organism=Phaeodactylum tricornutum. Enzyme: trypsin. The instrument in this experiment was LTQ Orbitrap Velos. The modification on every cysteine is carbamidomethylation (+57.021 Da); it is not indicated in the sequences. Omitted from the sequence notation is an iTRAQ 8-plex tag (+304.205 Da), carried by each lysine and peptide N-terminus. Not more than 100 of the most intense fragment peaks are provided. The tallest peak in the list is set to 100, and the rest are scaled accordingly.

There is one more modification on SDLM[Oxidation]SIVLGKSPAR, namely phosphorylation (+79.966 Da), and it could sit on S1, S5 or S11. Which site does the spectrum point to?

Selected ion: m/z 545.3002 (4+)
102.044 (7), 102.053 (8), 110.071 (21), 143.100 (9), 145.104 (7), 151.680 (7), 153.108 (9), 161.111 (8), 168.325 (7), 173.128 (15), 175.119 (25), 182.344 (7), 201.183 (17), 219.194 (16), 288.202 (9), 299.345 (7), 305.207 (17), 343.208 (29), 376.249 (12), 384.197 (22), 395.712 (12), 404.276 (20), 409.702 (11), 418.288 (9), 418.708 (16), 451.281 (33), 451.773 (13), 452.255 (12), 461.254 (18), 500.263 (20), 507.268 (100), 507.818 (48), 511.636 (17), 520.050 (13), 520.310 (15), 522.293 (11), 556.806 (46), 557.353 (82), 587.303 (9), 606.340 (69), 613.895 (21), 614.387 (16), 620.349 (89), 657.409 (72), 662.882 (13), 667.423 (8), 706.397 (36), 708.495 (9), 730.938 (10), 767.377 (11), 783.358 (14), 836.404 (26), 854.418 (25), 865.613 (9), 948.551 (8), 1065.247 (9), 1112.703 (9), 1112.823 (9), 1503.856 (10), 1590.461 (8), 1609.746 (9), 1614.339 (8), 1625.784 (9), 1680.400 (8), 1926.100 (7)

The signal assigned to y7^2 at 556.806, y8^2 at 606.340 and b5 at 854.418 is compatible with S11 and not with S5. The site that agrees with b2 at 507.268, y8^2 at 606.340 and b3 at 620.349 is S11 and not S1. S11 is the site: SDLM[Oxidation]SIVLGKS[Phospho]PAR.

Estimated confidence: 99%
Matched peaks: 175.119 (y1), 343.208 (y3), 500.263 (y6^2), 556.806 (y7^2), 606.340 (y8^2), 662.882 (y9^2), 706.397 (y10^2), 507.268 (b2), 620.349 (b3), 854.418 (b5), 451.281 (y6-98^2), 507.818 (y7-98^2), 557.353 (y8-98^2), 613.895 (y9-98^2), 657.409 (y10-98^2), 836.404 (b5-18)